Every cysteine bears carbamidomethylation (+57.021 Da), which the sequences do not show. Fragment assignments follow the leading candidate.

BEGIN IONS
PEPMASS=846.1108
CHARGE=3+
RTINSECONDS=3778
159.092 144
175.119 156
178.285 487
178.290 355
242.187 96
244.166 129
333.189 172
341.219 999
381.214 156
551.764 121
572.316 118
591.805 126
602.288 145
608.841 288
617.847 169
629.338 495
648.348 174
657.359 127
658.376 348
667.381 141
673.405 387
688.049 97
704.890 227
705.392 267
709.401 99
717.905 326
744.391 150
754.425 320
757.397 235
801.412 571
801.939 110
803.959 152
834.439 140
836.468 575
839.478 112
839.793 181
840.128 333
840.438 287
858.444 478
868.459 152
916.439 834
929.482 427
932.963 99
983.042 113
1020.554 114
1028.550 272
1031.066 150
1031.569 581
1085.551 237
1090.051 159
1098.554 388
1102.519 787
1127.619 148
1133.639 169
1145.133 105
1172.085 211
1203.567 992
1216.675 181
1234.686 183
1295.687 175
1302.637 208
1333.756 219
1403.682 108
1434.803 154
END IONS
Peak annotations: y2 at 244.166, y3 at 341.219, y6 at 657.359, y7 at 744.391, y8 at 801.412, y9 at 916.439, y10 at 1102.519, y10²⁺ at 551.764, y11 at 1203.567, y11²⁺ at 602.288, y12 at 1302.637, y13 at 1403.682, b6 at 673.405, b7 at 836.468, b9 at 1020.554, b10 at 1133.639, b11 at 1234.686, b11²⁺ at 617.847, b12 at 1333.756, b12²⁺ at 667.381, b13 at 1434.803, b13²⁺ at 717.905, b15²⁺ at 868.459, b20²⁺ at 1098.554, b11-H2O at 1216.675, b11-H2O²⁺ at 608.841, b12-H2O²⁺ at 658.376, b14-H2O²⁺ at 801.939, b20-NH3²⁺ at 1090.051, parent-NH3³⁺ at 840.438, Imm-W at 159.092
Plausible peptides:
* KQGLFVYPSLTVTWDGSTTNPPK - 99%
Modified residues: none; Chemical formula: C117H178N28O35; Calculated monoisotopic mass: 2535.3009 Da; Share of listed intensity explained: 56%; Backbone bonds with an ion: 13 of 22; Organism: Escherichia coli; Precursor neutral mass: 2535.311 Da; Order not fixed by the main ion series: K1-V6, P8-S9, T18-N20, P22-K23

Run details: Sample organism: Escherichia coli. Experimental condition: fraction: peptide SEC fraction 7. Digested with trypsin. Recorded with HCD fragmentation (instrument: Orbitrap Fusion Lumos).